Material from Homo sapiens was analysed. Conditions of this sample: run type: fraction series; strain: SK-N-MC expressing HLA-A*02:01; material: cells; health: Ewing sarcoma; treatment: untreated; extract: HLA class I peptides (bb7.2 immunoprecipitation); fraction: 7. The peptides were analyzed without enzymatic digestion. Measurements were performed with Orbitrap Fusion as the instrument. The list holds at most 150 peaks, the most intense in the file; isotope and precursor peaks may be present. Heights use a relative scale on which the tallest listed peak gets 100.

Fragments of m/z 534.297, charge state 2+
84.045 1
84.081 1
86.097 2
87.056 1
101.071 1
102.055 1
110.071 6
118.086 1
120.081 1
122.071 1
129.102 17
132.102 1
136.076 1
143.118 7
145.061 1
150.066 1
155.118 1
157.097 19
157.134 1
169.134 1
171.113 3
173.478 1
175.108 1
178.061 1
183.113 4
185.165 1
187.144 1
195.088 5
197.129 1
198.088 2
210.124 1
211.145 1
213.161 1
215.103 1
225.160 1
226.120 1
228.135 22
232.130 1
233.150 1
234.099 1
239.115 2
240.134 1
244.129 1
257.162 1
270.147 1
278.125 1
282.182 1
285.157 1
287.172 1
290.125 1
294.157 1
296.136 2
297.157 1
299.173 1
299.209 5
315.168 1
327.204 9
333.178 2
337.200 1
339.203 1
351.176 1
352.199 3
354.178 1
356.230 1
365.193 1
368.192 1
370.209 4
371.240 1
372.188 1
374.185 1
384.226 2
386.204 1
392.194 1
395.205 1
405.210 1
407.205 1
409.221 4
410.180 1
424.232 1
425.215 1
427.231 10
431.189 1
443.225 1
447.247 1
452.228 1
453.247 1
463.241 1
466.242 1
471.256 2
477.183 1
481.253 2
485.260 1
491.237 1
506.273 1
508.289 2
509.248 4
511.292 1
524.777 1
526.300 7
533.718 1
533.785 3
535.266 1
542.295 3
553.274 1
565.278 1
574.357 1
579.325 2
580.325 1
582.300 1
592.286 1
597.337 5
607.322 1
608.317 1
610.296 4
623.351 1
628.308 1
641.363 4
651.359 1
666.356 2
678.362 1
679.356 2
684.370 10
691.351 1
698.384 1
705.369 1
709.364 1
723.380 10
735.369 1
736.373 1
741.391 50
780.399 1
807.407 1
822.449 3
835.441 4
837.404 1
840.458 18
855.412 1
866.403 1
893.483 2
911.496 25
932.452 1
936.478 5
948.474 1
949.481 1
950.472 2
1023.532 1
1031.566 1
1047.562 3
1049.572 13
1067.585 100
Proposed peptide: GVAVGSAVGHTL, almost certain, 99%
Mods: none
Monoisotopic mass: 1066.5771 Da
Cleavages seen: 10 of 11
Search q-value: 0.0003
Protein: Coiled-coil-helix-coiled-coil-helix domain-containing protein 2 (CHCHD2, Q9Y6H1)
Protein positions: 65-76
Measured neutral mass: 1066.579 Da
Residues the ladder does not order: G1-V2
Ion assignments:
  86.10 immonium L/I
  110.07 immonium H
  129.10 a2
  132.10 y1
  143.12 int. VA-CO
  145.06 int. GS
  157.10 b2
  171.11 int. VA
  195.09 int. GH
  210.12 b3-H2O
  226.12 int. VGS-H2O
  228.14 b3
  233.15 y2
  239.12 int. HT
  244.13 int. VGS
  278.13 int. GHT-H2O
  294.16 int. VGH
  296.14 int. GHT
  299.17 y6++
  299.21 a4
  315.17 int. AVGS
  327.20 b4
  352.20 y3-H2O
  356.23 a5
  365.19 int. AVGH
  370.21 y3
  384.23 b5
  395.21 int. VGHT
  409.22 y4-H2O
  427.23 y4
  447.25 y10-H2O++
  453.25 b6-H2O
  471.26 b6
  508.29 y5-H2O
  526.30 y5
  542.30 b7
  579.33 y6-H2O
  580.33 y6-H2O isotope
  597.34 y6
  623.35 b8-H2O
  641.36 b8
  666.36 y7-H2O
  684.37 y7
  698.38 b9
  723.38 y8-H2O
  741.39 y8
  822.45 y9-H2O
  835.44 b10
  840.46 y9
  893.48 y10-H2O
  911.50 y10
  1067.59 precursor